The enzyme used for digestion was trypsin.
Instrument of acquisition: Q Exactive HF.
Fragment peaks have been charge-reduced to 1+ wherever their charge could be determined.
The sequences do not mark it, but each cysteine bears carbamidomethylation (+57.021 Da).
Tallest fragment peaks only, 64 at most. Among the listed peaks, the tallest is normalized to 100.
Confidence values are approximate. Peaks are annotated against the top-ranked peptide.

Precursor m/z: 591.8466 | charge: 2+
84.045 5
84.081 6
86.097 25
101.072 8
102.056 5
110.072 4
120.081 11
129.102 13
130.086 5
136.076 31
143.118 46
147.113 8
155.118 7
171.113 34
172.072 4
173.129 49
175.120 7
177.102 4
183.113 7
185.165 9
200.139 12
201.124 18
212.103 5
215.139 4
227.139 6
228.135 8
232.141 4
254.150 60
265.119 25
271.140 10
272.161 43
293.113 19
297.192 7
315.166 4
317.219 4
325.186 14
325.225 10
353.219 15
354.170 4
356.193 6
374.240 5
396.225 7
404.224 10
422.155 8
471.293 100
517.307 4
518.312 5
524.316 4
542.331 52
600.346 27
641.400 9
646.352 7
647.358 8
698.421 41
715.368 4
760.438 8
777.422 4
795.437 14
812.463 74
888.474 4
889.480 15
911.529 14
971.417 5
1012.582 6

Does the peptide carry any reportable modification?
No, none.

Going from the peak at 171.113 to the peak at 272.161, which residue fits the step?
Delta = 101.048; match: threonine (T) (residue mass 101.048).

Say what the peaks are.
y1 at 147.11, y3 at 317.22, y4 at 374.24, y5 at 471.29, y6 at 542.33, y7 at 641.40, y8 at 698.42, y9 at 812.46, y10 at 911.53, y11 at 1012.58, b2 at 171.11, b3 at 272.16, y1-18 at 129.10, y1-17 at 130.09, y9-17 at 795.44, b3-18 at 254.15, b4-18 at 353.22, a2 at 143.12, internal NG at 172.07, internal TV-28 at 173.13, internal TV-18 at 183.11, internal TV at 201.12, internal PGG at 212.10, internal IT at 215.14, internal GVA at 228.14, internal VNG at 271.14, internal TVN at 315.17, internal GVAP at 325.19, K-17 immonium at 84.08, L/I immonium at 86.10

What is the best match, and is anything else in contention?
GITVNGVAPGGIK (prob. 0.99)